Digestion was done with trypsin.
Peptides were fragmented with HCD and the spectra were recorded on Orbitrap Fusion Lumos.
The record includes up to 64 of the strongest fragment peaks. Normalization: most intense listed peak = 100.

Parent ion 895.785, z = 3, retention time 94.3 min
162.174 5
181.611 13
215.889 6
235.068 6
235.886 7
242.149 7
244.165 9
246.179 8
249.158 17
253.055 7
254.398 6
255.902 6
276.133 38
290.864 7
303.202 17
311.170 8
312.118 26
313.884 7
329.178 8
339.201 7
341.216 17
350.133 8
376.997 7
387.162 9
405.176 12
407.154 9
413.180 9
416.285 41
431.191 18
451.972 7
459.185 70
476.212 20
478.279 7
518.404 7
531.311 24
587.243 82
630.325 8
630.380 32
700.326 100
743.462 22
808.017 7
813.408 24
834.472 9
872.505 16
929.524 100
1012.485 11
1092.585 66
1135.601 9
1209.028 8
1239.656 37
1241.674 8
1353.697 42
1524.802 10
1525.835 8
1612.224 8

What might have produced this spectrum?
1. [-17.0265]-QAEFQILYGEGINFYGELVDLGVK, 0.99

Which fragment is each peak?
700.33	b6
929.52	y9
587.24	b5
459.19	b4
1092.59	y10
1353.70	y12
416.29	y4
276.13	int. FQ
1239.66	y11
630.38	y6
312.12	b3
531.31	y5
813.41	b7
743.46	y7
476.21	int. AEFQ
431.19	a4
303.20	y3
872.51	y8
405.18	int. EFQ
387.16	int. EFQ-18
407.15	int. YGEG
246.18	y2
350.13	int. YGE
242.15	int. QI

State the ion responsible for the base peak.
The ion b6 gives the peak at m/z 700.326; it corresponds to the first 6 residues (QAEFQI), charge 1+.

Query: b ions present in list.
b3, b4, b5, b6 and b7.